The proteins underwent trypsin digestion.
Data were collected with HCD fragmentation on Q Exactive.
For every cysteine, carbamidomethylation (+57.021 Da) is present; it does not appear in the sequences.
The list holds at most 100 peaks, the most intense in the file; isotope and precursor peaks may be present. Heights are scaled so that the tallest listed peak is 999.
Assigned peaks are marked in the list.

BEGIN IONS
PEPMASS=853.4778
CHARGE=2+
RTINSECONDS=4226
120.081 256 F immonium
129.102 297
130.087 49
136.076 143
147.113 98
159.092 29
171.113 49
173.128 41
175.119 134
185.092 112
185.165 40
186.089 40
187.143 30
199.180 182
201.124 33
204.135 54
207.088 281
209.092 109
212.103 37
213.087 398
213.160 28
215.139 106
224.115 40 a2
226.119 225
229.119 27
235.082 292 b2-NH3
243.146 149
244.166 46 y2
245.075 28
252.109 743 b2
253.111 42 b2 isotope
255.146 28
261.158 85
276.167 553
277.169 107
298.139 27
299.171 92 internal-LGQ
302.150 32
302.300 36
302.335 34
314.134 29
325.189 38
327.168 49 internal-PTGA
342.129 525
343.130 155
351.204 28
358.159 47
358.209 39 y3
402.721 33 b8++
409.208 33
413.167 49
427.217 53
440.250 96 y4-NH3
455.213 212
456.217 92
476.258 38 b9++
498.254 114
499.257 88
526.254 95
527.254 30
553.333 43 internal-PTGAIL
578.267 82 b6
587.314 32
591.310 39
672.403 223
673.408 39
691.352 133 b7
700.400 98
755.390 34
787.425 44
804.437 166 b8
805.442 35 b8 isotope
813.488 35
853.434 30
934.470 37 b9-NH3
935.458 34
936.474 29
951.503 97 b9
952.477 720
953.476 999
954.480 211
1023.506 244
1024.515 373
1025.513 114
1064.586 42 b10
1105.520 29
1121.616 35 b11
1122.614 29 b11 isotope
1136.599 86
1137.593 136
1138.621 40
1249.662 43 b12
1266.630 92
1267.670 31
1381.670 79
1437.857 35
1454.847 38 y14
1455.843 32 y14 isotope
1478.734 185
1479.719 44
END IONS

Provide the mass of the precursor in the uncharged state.
1704.941 Da, which is the difference m/z − 1.00728 multiplied by 2.

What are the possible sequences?
HNPTGAILFLGQVNKP
ID confidence: high

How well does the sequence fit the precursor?
m/z (calc) = 853.4728; error = +5.8 ppm.

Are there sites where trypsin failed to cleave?
No missed sites.

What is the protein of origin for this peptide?
Glia-derived nexin (Serpine2, Q07235), residues 382 to 397.

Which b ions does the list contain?
b2, b6, b7, b8, b9, b10, b11 and b12.